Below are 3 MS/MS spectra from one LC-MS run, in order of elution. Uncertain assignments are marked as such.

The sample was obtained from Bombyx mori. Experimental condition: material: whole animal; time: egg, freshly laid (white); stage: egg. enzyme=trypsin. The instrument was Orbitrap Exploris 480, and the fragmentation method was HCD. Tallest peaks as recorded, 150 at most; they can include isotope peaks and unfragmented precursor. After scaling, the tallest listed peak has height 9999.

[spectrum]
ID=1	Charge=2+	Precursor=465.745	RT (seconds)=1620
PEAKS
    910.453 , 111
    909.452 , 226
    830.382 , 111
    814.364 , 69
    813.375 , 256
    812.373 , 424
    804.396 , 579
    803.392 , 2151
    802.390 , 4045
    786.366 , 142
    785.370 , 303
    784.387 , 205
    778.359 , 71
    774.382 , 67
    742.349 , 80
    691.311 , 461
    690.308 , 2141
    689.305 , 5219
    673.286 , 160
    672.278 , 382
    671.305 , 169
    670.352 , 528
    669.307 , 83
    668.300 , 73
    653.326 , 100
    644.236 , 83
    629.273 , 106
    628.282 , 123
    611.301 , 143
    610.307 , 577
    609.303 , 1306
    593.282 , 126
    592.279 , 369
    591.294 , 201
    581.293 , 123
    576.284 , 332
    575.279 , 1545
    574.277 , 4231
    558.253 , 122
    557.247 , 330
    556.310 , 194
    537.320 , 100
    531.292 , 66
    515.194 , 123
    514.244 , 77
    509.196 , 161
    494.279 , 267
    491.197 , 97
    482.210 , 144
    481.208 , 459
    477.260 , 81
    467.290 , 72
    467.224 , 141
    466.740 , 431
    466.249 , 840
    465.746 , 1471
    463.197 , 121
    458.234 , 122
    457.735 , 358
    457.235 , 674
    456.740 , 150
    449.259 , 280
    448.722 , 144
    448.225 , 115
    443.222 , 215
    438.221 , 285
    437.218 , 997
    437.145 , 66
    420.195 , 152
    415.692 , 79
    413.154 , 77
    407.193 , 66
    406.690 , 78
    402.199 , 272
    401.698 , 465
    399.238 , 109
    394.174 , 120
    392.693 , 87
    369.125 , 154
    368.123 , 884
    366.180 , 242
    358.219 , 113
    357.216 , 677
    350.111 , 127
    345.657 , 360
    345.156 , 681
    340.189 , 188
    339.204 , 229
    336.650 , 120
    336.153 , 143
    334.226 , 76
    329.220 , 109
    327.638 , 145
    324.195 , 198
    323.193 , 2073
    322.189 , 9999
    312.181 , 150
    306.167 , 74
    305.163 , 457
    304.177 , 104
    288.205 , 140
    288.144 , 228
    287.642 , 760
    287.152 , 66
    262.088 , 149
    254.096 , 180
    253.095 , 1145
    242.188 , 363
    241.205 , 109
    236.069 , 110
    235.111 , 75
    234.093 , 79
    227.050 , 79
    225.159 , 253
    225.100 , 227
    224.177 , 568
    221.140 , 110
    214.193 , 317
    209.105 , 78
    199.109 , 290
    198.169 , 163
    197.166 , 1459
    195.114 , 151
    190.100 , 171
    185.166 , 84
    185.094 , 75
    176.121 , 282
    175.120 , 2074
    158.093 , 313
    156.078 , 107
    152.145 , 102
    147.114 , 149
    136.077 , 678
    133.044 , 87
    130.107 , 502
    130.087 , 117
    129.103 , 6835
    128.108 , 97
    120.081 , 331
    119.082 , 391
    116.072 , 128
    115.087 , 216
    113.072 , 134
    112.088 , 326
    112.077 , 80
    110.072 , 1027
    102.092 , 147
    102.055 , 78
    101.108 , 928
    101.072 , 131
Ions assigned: 101.108 is imm K, 110.072 is imm H, 112.088 is imm R-17, 120.081 is imm F, 158.093 is y1-17, 175.120 is y1, 225.100 is a2, 253.095 is b2, 254.096 is b2 isotope, 304.177 is y2-18, 305.163 is y2-17, 306.167 is y2-17 isotope, 322.189 is y2, 323.193 is y2 isotope, 324.195 is y2 2nd isotope, 357.216 is internal LKD, 358.219 is internal LKD isotope, 366.180 is b3, 420.195 is y3-17, 437.218 is y3, 438.221 is y3 isotope, 456.740 is p-18^2+, 457.235 is p-17^2+, 457.735 is p-17^2+ isotope, 458.234 is p-17^2+ 2nd isotope, 465.746 is p^2+, 466.249 is p^2+ isotope, 494.279 is b4, 591.294 is b5-18, 592.279 is b5-17, 593.282 is b5-17 isotope, 609.303 is b5, 610.307 is b5 isotope
Top hit: DHLKDFR [60%]

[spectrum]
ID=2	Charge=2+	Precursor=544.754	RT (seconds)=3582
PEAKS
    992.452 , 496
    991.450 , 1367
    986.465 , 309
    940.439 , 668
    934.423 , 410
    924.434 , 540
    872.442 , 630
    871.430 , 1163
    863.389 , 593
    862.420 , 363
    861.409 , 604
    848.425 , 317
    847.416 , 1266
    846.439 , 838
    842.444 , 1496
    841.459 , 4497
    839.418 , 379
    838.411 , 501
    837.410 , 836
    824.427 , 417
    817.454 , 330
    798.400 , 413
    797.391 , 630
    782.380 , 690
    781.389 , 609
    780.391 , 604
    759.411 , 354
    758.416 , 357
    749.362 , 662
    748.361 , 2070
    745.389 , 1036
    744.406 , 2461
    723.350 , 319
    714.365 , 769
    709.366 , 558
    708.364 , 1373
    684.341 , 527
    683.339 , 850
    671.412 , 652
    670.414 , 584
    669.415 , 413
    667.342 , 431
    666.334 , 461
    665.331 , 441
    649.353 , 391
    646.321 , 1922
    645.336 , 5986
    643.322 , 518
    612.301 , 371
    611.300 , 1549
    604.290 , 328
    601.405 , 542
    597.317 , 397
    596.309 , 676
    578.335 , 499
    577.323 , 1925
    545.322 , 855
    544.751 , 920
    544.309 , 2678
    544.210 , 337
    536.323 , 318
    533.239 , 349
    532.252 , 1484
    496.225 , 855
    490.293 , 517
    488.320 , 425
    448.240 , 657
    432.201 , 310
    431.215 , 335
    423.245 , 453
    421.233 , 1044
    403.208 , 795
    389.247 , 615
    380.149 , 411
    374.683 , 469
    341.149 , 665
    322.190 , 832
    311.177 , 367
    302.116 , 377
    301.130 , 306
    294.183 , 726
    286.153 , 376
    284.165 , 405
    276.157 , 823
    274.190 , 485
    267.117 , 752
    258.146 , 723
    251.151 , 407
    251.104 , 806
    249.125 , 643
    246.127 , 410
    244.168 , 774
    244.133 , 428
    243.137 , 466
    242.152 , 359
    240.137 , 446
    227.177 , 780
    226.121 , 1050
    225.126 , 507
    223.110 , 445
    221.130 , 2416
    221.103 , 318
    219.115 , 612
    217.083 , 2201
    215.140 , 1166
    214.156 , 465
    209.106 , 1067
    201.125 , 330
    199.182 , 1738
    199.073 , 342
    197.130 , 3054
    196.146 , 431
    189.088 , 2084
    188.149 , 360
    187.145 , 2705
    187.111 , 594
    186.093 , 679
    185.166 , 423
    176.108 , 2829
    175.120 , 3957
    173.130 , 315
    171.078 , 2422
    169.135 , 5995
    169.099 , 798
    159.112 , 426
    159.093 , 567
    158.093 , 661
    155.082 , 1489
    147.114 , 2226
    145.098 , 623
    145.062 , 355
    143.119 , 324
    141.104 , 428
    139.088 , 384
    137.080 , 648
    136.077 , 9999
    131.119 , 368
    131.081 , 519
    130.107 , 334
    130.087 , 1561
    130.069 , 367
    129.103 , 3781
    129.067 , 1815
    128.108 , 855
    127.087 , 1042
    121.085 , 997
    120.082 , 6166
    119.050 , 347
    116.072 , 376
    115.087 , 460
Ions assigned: -
Top hit: no confident match

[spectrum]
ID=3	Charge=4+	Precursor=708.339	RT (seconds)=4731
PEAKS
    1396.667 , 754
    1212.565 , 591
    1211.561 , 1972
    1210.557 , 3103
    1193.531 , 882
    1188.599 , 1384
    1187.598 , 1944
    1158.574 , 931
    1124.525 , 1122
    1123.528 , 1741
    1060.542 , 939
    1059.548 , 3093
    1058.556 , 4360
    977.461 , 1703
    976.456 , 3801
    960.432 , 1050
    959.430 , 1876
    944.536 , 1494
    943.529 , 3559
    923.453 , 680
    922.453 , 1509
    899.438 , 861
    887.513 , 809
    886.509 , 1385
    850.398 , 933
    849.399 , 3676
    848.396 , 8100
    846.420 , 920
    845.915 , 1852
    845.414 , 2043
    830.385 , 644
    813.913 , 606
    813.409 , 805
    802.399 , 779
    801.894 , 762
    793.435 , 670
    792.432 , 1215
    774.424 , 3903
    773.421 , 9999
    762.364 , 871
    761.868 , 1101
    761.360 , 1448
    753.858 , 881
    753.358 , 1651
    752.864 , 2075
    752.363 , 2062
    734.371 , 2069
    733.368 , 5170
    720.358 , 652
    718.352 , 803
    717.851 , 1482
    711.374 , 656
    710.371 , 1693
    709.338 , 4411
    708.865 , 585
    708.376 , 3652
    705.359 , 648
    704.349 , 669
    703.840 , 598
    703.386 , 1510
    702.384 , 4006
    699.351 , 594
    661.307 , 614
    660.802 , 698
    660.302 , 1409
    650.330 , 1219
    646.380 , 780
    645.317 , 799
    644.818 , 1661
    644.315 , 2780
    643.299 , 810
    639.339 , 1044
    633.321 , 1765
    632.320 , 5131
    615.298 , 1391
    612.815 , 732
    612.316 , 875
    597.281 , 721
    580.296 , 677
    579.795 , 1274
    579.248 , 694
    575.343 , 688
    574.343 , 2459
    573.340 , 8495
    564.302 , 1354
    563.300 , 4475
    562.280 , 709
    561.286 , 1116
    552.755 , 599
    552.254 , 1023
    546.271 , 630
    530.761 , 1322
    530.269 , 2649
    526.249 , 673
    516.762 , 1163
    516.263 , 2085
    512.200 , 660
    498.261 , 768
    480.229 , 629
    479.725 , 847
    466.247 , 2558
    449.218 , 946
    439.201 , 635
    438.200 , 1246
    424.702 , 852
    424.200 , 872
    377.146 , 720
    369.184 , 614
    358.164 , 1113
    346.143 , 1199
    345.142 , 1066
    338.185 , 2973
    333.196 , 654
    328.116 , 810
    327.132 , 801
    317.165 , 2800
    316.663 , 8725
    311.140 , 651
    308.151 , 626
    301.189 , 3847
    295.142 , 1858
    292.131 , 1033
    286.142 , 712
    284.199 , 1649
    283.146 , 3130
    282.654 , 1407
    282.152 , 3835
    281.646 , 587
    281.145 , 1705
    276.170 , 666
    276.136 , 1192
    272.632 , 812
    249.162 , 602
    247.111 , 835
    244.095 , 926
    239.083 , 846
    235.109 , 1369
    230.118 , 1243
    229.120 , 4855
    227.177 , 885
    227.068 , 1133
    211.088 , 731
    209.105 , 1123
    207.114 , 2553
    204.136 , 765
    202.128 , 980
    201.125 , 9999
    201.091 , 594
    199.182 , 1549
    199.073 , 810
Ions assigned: -
Top hit: not identified